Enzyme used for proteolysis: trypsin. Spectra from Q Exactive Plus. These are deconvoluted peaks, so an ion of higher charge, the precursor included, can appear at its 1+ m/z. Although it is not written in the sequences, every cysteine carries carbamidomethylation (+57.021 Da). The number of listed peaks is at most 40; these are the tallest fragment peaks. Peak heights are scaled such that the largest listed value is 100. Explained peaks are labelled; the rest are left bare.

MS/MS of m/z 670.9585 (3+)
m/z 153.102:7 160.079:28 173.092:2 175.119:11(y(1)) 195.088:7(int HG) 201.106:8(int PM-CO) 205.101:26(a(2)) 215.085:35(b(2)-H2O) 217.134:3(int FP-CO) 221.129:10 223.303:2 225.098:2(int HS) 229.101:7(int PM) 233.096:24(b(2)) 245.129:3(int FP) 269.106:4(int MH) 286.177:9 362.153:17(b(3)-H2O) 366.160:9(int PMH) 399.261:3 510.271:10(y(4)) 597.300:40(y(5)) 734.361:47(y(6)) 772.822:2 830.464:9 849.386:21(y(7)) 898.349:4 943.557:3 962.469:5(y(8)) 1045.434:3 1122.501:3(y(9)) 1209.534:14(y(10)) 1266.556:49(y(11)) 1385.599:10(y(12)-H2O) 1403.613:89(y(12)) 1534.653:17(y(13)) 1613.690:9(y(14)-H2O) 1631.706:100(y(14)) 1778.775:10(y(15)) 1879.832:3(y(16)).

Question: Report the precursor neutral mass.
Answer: 2009.854 Da = 3 × (m/z − 1.00728).

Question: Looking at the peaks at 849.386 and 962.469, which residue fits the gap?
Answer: Observed 113.083, residue mass 113.084, matched to leucine or isoleucine (L/I).

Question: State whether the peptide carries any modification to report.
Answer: No modification to report.

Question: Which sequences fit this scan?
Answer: MTFPMHGSCIDHSSFTR
Confidence: confident

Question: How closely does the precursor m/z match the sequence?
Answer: Computed m/z 670.9588, giving -0.5 ppm error.

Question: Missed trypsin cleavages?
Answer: None present.